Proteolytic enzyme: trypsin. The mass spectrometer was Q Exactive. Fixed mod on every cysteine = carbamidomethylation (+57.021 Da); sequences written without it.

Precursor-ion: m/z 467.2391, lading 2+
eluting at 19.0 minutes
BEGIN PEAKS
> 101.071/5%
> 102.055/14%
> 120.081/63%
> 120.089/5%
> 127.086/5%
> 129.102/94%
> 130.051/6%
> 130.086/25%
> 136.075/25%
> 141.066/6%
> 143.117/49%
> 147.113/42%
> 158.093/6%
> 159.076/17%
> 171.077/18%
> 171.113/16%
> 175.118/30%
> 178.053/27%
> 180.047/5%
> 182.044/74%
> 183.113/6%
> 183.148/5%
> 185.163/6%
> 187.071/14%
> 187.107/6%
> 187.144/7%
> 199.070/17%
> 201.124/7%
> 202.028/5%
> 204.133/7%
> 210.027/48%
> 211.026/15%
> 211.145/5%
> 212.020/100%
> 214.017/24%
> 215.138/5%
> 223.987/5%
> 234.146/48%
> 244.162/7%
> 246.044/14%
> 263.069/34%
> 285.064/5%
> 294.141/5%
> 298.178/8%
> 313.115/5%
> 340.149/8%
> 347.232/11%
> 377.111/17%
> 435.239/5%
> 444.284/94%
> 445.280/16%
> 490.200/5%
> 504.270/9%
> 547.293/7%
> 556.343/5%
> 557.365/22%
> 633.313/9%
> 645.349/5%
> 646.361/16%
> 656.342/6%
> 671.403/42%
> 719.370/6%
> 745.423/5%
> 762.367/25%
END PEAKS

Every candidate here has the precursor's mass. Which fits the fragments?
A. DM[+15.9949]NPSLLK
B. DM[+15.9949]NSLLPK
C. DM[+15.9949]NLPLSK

Select C (DM[+15.9949]NLPLSK). Match counts for b and y ions: 5 for A, 6 for B and 9 for C.

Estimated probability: 99%
Peaks accounted for:
y1-H2O 129.102
y1-NH3 130.086
y1 147.113
b2-CH4SO 199.070
y2 234.146
b2 263.069
int. PLS 298.178
b3-CH4SO 313.115
y3 347.232
b3 377.111
prec-CH4SO^2 435.239
y4 444.284
b4 490.200
y5 557.365
y6 671.403